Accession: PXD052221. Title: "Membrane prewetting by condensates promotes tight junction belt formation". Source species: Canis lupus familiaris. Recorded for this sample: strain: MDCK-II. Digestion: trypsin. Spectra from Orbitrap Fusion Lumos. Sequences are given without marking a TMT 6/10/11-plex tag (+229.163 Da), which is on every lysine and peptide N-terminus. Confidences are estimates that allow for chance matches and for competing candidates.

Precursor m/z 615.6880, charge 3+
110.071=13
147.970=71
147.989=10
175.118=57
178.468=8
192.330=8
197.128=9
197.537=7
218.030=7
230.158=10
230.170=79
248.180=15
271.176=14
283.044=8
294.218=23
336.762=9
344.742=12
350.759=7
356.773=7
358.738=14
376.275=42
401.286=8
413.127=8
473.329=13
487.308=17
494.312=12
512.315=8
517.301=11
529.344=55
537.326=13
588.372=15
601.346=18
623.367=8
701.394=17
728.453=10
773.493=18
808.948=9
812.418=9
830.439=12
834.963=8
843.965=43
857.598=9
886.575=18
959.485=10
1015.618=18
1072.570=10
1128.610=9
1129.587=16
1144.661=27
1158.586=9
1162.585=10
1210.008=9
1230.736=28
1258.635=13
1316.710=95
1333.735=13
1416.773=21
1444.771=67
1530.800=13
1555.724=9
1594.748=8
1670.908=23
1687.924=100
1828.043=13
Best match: KEGLEEGDQILR
Match confidence: 0.99
Formula: C74[13C]8H139N19[15N]2O26 | Monoisotopic mass: 1844.0409 Da | Error: +0.7 ppm | Share of listed intensity explained: 49% | Bond coverage: 10 of 11 | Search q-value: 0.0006 | Protein match: Tight junction protein 1 (TJP1, O97758) | Residues: 457-468 | Observed mass: 1844.042 Da | Termini: one end was not made by the enzyme | Residues the ladder does not order: none
Marked peaks:
b8: 1316.710
tag ion: 230.170
b9: 1444.771
y1: 175.118
y4: 529.344
b6: 1144.661
b1++: 294.218
a9: 1416.773
b3: 773.493
b4: 886.575
b5: 1015.618
b7++: 601.346
y6: 701.394
y10: 1129.587
b2++: 358.738
y2-NH3: 271.176
y11: 1258.635
y7: 830.439
y8: 959.485
y9: 1072.570
y7-H2O: 812.418
y3: 401.286
y4-NH3: 512.315